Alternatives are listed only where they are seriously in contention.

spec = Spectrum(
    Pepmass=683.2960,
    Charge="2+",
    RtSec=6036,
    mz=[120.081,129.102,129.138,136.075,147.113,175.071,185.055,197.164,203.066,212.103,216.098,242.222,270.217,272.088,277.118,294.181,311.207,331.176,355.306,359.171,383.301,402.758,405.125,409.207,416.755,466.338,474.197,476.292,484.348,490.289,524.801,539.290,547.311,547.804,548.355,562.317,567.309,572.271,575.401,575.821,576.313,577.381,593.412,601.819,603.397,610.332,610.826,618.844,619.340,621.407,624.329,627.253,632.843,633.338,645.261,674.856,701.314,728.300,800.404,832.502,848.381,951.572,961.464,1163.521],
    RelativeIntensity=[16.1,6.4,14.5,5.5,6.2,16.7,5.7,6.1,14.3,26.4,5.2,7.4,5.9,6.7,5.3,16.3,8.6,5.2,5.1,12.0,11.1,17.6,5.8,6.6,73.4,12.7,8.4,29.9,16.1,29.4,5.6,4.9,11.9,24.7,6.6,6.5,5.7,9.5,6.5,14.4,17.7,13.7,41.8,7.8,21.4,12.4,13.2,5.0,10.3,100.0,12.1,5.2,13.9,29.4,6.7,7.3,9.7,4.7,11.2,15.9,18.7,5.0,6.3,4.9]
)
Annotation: {"147.113": "y1+ +K", "294.181": "y2+ +F", "409.207": "y3+ +D", "572.271": "y4+ +Y", "701.314": "y5+ +E", "848.381": "y6+ +F", "961.464": "y7+ +L", "1163.521": "y9+ +SD", "203.066": "b2+ +DS", "405.125": "b4+ +SD", "129.102": "y1-H2O+", "185.055": "b2-H2O+", "272.088": "b3-H2O+", "175.071": "a2+", "120.081": "immonium F", "136.075": "immonium Y"}
Candidate peptides:
#1 DSSDLFEYDFK (high)
Chemical formula: C62H84N12O23; Monoisotopic mass: 1364.5772 Da; Explained intensity: 17%; Protein: Protein CHUP1, chloroplastic (AXG93_1593s1130, A0A176WMQ7); Protein positions: 165-175; Precursor neutral mass: 1364.577 Da; Order not fixed by the main ion series: D1-S2, S3-D4

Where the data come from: Species: Marchantia polymorpha. Proteolytic enzyme: trypsin. Tandem mass spectra were obtained on Orbitrap Exploris 480 by means of HCD fragmentation.